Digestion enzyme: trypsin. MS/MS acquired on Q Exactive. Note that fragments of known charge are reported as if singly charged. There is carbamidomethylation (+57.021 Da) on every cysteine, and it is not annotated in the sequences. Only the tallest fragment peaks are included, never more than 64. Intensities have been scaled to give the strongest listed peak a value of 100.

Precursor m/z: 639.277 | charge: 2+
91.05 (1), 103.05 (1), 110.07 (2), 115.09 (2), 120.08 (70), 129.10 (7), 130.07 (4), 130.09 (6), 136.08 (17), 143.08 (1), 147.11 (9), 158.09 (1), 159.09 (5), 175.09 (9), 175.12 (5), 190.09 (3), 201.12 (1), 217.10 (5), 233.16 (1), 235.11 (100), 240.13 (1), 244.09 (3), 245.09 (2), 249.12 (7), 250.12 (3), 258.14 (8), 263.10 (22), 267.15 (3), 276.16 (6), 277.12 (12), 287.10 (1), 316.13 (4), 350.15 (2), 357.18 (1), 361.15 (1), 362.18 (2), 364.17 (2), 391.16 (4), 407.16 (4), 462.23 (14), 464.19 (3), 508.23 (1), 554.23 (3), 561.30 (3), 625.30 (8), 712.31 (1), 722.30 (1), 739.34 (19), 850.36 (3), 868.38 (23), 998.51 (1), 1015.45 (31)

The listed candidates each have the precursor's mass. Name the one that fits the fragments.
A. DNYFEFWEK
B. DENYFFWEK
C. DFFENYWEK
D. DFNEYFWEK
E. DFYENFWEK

Option C: DFFENYWEK. Totals of matched b and y ions: 3 for A, 3 for B, 9 for C, 6 for D and 7 for E.

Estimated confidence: almost certain, 99%
Peak labels:
120.08: immonium F
129.10: y1-H2O
130.09: y1-NH3
136.08: immonium Y
147.11: y1
159.09: immonium W
235.11: a2
244.09: internal EN
245.09: b2-H2O
249.12: internal FE-CO
258.14: y2-H2O
263.10: b2
276.16: y2
277.12: internal FE
316.13: internal WE
350.15: internal YW
391.16: internal FEN
407.16: internal ENY
462.23: y3
464.19: internal NYW
508.23: y7++
554.23: internal FENY
625.30: y4
739.34: y5
868.38: y6
1015.45: y7